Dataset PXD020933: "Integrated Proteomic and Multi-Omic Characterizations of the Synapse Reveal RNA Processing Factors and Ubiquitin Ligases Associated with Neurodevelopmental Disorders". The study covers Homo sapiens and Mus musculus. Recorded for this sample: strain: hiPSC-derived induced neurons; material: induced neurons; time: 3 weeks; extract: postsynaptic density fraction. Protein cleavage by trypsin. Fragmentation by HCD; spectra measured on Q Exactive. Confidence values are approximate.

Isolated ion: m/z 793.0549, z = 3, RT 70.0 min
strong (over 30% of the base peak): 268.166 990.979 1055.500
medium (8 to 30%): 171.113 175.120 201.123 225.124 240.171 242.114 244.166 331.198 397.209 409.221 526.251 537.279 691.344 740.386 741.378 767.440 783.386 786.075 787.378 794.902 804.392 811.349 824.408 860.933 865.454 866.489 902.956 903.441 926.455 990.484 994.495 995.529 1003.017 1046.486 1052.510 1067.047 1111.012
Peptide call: (+26.02)-LQEEMLQREEAENTLQSFR
Match probability: 85%
Next best: none in contention
Mods: an acetaldehyde adduct on the N-terminus | Theoretical neutral mass: 2376.1380 Da | Precursor error: +2.1 ppm | Bonds covered: 10 of 18 | Protein match: Vimentin (VIM, P08670) | Location: 189-207 | Observed mass: 2376.143 Da
Fragment matches: 175.120 -> y1, 240.171 -> a2, 268.166 -> b2, 397.209 -> b3, 409.221 -> y3, 526.251 -> b4, 537.279 -> y4, 787.378 -> p-NH3+++, 804.392 -> y13++, 860.933 -> y14++, 865.454 -> y7, 926.455 -> y15++, 990.979 -> y16++, 994.495 -> y8, 1046.486 -> y17-H2O++, 1055.500 -> y17++, 1111.012 -> y18-NH3++